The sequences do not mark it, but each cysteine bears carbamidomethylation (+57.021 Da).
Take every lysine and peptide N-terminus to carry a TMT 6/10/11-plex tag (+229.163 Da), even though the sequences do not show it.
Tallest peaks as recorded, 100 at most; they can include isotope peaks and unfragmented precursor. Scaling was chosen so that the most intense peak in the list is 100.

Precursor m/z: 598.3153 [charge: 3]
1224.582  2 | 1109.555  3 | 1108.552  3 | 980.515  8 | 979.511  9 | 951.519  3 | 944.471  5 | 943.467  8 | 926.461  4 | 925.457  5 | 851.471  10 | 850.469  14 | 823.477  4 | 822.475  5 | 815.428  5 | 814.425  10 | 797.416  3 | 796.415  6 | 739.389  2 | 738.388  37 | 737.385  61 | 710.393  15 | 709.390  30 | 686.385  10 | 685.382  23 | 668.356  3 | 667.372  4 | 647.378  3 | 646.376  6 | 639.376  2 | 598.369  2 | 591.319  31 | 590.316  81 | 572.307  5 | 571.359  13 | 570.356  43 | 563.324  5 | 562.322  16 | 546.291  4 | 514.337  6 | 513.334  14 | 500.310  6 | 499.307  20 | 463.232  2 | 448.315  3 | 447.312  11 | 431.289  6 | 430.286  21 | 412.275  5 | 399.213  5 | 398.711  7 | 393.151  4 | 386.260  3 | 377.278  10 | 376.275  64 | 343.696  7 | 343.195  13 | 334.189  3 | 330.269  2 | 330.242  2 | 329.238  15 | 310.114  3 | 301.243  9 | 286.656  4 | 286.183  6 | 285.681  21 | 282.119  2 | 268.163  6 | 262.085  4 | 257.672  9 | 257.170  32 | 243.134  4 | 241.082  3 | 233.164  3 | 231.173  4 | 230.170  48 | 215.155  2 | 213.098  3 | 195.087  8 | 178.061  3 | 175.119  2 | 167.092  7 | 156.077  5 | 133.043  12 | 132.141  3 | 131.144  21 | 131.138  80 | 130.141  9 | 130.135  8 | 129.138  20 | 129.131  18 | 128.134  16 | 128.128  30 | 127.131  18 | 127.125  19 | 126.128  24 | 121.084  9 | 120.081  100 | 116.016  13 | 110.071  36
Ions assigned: y1 = 376.28; y2 = 513.33; y2(2+) = 257.17; y3 = 570.36; y3(2+) = 285.68; y4 = 685.38; y4(2+) = 343.20; y5 = 814.43; y6 = 943.47; b1 = 329.24; b2 = 430.29; b3 = 590.32; b4 = 737.39; b5 = 850.47; b6 = 979.51; b7 = 1108.55; y4-18 = 667.37; y4-17 = 668.36; y5-18 = 796.42; y5-18(2+) = 398.71; y6-18 = 925.46; y6-18(2+) = 463.23; b2-18 = 412.28; b3-18 = 572.31; a1 = 301.24; a3 = 562.32; a4 = 709.39; a5 = 822.48; a6 = 951.52; internal-GH-28 = 167.09; internal-GH = 195.09; internal-IE = 243.13; internal-TC = 262.09; internal-N(deam)GH = 310.11; imm H = 110.07; imm F = 120.08; imm C(cam) = 133.04; tag ion = 230.17; reporter ion = 126.13; reporter ion = 127.13; reporter ion = 127.13; reporter ion = 128.13; reporter ion = 128.13; reporter ion = 129.13; reporter ion = 129.14; reporter ion = 130.14; reporter ion = 130.14; reporter ion = 131.14; reporter ion = 131.14; imm F M+1 = 121.08; reporter ion M+1 = 132.14; tag ion M+1 = 231.17; y2(2+) M+1 = 257.67; y3(2+) M+1 = 286.18; b1 M+1 = 330.24; y4(2+) M+1 = 343.70; y1 M+1 = 377.28; y5-18(2+) M+1 = 399.21; b2 M+1 = 431.29; y2 M+1 = 514.34; a3 M+1 = 563.32; y3 M+1 = 571.36; b3 M+1 = 591.32; y4 M+1 = 686.39; a4 M+1 = 710.39; b4 M+1 = 738.39; b4 M+2 = 739.39; y5-18 M+1 = 797.42; y5 M+1 = 815.43; a5 M+1 = 823.48; b5 M+1 = 851.47; y6-18 M+1 = 926.46; y6 M+1 = 944.47; b6 M+1 = 980.52; b7 M+1 = 1109.56
Leading candidate: VTCFIEEN(deam)GHK (prob. 0.99)
Formula: C73[13C]8H127N17[15N]2O24S
Calculated monoisotopic mass: 1791.9231 Da
Mass error: +0.5 ppm
Share of listed intensity explained: 91%
Bond coverage: 10 of 10
Precursor neutral mass: 1791.924 Da
Order taken from the database: none

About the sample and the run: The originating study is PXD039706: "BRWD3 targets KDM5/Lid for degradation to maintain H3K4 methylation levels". Species: Drosophila melanogaster. The sample: material: embryos; time: 18-24 h after egg laying; extract: anti-HA immunoprecipitation; mixed conditions: BRWD3-HA IP and Oregon-R control IP, 3 replicates each. Enzyme: trypsin. Spectra were acquired by HCD fragmentation; the instrument was Orbitrap Fusion.